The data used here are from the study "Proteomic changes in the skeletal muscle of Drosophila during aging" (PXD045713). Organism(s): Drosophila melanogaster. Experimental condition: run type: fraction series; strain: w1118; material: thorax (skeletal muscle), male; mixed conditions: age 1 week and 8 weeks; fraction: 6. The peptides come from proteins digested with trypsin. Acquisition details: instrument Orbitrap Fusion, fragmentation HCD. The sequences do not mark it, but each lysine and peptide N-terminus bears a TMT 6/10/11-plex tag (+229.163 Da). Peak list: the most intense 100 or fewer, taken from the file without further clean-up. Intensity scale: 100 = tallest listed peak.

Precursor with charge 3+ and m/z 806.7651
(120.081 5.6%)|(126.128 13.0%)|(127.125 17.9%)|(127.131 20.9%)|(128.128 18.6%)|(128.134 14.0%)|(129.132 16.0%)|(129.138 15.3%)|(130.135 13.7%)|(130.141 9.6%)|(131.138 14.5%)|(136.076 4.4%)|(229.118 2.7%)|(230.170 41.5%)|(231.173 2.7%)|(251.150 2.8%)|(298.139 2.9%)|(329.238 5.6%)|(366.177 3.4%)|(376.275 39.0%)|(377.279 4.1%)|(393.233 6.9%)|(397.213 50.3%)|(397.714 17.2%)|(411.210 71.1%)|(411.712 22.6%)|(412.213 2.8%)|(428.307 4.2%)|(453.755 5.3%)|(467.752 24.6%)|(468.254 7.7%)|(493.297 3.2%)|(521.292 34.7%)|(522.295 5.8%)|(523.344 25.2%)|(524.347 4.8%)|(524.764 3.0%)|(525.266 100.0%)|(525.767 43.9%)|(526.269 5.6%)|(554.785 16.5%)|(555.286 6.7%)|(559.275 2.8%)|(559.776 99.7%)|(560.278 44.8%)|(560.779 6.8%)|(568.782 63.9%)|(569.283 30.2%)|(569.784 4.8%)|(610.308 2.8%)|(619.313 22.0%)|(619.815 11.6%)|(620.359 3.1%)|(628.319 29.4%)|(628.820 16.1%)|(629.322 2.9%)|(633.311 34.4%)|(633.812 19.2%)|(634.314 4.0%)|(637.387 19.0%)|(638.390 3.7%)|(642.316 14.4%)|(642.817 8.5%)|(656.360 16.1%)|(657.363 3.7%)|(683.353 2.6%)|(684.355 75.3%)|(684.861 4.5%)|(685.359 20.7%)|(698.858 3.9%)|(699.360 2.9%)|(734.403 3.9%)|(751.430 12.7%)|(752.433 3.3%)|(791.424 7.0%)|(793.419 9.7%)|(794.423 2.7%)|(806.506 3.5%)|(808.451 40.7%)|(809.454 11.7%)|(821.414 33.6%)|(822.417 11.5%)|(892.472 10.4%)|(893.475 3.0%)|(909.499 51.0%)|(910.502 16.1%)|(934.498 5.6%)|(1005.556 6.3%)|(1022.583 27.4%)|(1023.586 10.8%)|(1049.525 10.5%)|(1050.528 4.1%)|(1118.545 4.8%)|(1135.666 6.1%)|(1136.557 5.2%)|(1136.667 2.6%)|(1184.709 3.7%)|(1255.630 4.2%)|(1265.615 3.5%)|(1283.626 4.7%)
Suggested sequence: YQYHLDSFIITGNNFK
P(correct): 99%
Calculated mass: 2417.2785 Da
Precursor error: -2.1 ppm
Explained intensity: 87%
Protein: Apolipophorins (apolpp, Q9V496)
Position in protein: 2105-2120
Species: Drosophila melanogaster
Measured neutral mass: 2417.273 Da
Fragment ions:
y1	376.275
y2	523.344
y3	637.387
y4	751.430
y5	808.451
y6	909.499
y7	1022.583
y8	1135.666
b1	393.233
b2	521.292
b3	684.355
b4	821.414
b4(2+)	411.210
b5	934.498
b5(2+)	467.752
b6	1049.525
b6(2+)	525.266
b7	1136.557
b7(2+)	568.782
b8	1283.626
b8(2+)	642.316
b9(2+)	698.858
y3-NH3	620.359
y4-NH3	734.403
y5-NH3	791.424
y6-NH3	892.472
y7-NH3	1005.556
b7-H2O	1118.545
b7-H2O(2+)	559.776
b8-H2O	1265.615
b8-H2O(2+)	633.311
a2	493.297
a3	656.360
a4	793.419
a8	1255.630
LD internal	229.118
HL internal	251.150
HLD internal	366.177
imm(F)	120.081
imm(Y)	136.076
whole tag	230.170
reporter ion	126.128
reporter ion	127.125
reporter ion	127.131
reporter ion	128.128
reporter ion	128.134
reporter ion	129.132
reporter ion	129.138
reporter ion	130.135
reporter ion	130.141
reporter ion	131.138
whole tag M+1	231.173
y1 M+1	377.279
b4(2+) M+1	411.712
b4(2+) M+2	412.213
b5(2+) M+1	468.254
b2 M+1	522.295
y2 M+1	524.347
b6(2+) M+1	525.767
b6(2+) M+2	526.269
b7-H2O(2+) M+1	560.278
b7-H2O(2+) M+2	560.779
b7(2+) M+1	569.283
b7(2+) M+2	569.784
b8-H2O(2+) M+1	633.812
b8-H2O(2+) M+2	634.314
y3 M+1	638.390
b8(2+) M+1	642.817
a3 M+1	657.363
b3 M+1	685.359
b9(2+) M+1	699.360
y4 M+1	752.433
a4 M+1	794.423
y5 M+1	809.454
b4 M+1	822.417
y6-NH3 M+1	893.475
y6 M+1	910.502
y7 M+1	1023.586
b6 M+1	1050.528
y8 M+1	1136.667